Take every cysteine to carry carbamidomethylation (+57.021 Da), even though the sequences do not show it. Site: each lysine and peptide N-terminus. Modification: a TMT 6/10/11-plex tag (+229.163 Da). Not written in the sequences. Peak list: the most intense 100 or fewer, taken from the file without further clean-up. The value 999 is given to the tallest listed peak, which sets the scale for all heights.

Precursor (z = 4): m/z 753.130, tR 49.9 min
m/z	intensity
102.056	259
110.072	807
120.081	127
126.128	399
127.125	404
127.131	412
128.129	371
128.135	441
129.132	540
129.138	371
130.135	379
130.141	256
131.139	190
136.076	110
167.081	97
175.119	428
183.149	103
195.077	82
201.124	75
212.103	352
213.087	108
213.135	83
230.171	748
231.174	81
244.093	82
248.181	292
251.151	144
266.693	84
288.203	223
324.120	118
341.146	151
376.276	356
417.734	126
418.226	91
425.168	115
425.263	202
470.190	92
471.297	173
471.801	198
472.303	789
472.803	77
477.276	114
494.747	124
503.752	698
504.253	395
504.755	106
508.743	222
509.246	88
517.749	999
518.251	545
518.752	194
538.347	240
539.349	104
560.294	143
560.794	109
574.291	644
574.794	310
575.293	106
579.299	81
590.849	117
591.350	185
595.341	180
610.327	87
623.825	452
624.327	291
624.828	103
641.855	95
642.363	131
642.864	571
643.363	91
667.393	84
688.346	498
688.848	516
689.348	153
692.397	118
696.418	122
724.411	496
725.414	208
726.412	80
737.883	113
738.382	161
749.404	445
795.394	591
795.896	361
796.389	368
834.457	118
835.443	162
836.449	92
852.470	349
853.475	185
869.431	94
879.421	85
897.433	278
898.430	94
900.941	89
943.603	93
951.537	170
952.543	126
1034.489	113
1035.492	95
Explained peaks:
175.119,y1
288.203,y2
425.263,y3
213.135,y3(2+)
538.347,y4
667.393,y5
724.411,y6
852.470,y7
951.537,y8
897.433,b6
1034.489,b7
517.749,b7(2+)
574.291,b8(2+)
623.825,b9(2+)
688.346,b10(2+)
737.883,b11(2+)
795.394,b12(2+)
900.941,b14(2+)
834.457,y7-18
835.443,y7-17
417.734,y7-18(2+)
418.226,y7-17(2+)
879.421,b6-18
508.743,b7-18(2+)
869.431,a6
212.103,int PN
213.087,int DP
244.093,int NE
251.151,int HL
341.146,int PNE
470.190,int PNEE
102.056,Imm-E
110.072,Imm-H
120.081,Imm-F
230.171,intact tag
126.128,reporter
127.125,reporter
127.131,reporter
128.129,reporter
128.135,reporter
129.132,reporter
129.138,reporter
130.135,reporter
130.141,reporter
131.139,reporter
231.174,intact tag 13C
509.246,b7-18(2+) 13C
518.251,b7(2+) 13C
518.752,b7(2+) 13C2
539.349,y4 13C
574.794,b8(2+) 13C
575.293,b8(2+) 13C2
624.327,b9(2+) 13C
624.828,b9(2+) 13C2
688.848,b10(2+) 13C
689.348,b10(2+) 13C2
725.414,y6 13C
726.412,y6 13C2
738.382,b11(2+) 13C
795.896,b12(2+) 13C
836.449,y7-17 13C
853.475,y7 13C
898.430,b6 13C
952.543,y8 13C
1035.492,b7 13C
Match: GFSGW(+31.99)THLVEVDPNEEVQGEIHLR
Reliability: fairly confident
Mods: dioxidation on W5
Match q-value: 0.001
From protein: Ras GTPase-activating protein 4 (Rasa4, Q6PFQ7)
Protein positions: 100-123
Taxon: Mus musculus
Order not shown by the fragments: G1-T6, P13-N14

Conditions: Sample source (organism): Mus musculus. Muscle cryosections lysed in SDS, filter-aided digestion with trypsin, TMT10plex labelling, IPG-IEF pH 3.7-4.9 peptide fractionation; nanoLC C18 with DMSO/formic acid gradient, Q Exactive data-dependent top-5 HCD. The sample: strain: C57BL/6 background; material: tibialis anterior muscle; health: mixed: healthy and Duchenne muscular dystrophy models; time: 16 weeks of age; multiplexed genotypes: wild type, mdx, mdx52 (3 mice each); fraction: IEF fraction 59. The peptides come from proteins digested with trypsin. MS/MS on Q Exactive, fragmentation by HCD.